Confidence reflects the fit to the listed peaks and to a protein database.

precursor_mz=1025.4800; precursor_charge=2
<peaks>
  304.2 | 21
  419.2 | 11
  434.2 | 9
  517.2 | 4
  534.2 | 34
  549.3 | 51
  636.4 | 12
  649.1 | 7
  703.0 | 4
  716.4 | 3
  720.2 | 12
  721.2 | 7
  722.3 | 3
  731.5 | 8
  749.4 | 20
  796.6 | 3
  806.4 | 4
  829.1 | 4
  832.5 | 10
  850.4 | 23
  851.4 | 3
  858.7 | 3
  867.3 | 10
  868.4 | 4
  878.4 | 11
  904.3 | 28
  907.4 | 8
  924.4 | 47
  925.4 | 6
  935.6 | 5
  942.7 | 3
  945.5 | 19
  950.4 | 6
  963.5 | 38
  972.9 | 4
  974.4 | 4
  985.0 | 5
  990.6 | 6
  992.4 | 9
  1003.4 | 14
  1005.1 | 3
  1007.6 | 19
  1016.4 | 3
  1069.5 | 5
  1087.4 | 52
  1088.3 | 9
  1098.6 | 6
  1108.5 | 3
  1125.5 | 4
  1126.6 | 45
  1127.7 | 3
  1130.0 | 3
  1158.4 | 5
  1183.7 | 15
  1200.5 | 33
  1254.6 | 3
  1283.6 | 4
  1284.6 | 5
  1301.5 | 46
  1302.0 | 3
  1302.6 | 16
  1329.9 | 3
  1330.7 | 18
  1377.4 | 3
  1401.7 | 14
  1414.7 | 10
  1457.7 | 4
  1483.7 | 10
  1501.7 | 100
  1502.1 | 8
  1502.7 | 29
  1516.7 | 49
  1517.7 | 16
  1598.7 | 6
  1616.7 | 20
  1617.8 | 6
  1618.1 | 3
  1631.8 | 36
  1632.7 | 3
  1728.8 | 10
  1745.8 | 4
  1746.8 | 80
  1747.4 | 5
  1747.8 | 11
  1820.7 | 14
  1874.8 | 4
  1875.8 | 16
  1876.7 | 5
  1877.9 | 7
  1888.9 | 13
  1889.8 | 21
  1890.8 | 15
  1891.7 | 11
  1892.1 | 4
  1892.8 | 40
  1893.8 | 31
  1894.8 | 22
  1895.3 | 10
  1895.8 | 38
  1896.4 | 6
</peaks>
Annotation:
1501.7	y13+
1746.8	b13+
1087.4	y9+
549.3	b2+
1516.7	b11+
924.4	y8+
1301.5	y11+
1126.6	b7+
963.5	b6+
1631.8	b12+
534.2	y4+
1200.5	y10+
850.4	b5+
304.2	y2+
1616.7	y14+
749.4	b4+
945.5	b6-H2O+
1330.7	b9+
1875.8	b14+
1517.7	b11+ iso1
1183.7	b8+
1401.7	b10+
636.4	b3+
720.2	y6+
419.2	y3+
832.5	b5-H2O+
1414.7	y12+
867.3	y7+
1483.7	y13-H2O+
1728.8	b13-H2O+
1088.3	y9+ iso1
434.2	b1+ or y7++
731.5	b4-H2O+
907.4	y8-NH3+
649.1	y5+
721.2	y6+ iso1
1598.7	y14-H2O+
1098.6	a7+
925.4	y8+ iso1
1617.8	y14+ iso1
1284.6	y11-NH3+
1876.7	b14+ iso1
1069.5	y9-H2O+
935.6	a6+
1283.6	y11-H2O+
517.2	y4-NH3+
868.4	y7+ iso1
851.4	b5+ iso1
1108.5	b7-H2O+
1632.7	b12+ iso1
1016.4	prec-H2O++
1127.7	b7+ iso1
Proposed peptides: {"(+304.21)-EDSLTLYGFADDDER": "almost certain, 99%"}
Chemical formula: C82[13C]7H133N19[15N]2O34; Calculated monoisotopic mass: 2048.9499 Da; Mass error: -2.2 ppm; Measured neutral mass: 2048.945 Da

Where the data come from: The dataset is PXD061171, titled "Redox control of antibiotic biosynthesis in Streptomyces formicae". Organism(s): Streptomyces formicae. Sample details: material: whole-cell biomass; medium: SFM agar; time: 5 days growth. Enzyme used for proteolysis: trypsin. Fragmentation was carried out by CID, with Orbitrap Eclipse as the instrument. Fragments were measured at unit resolution, so match them within 0.5 m/z.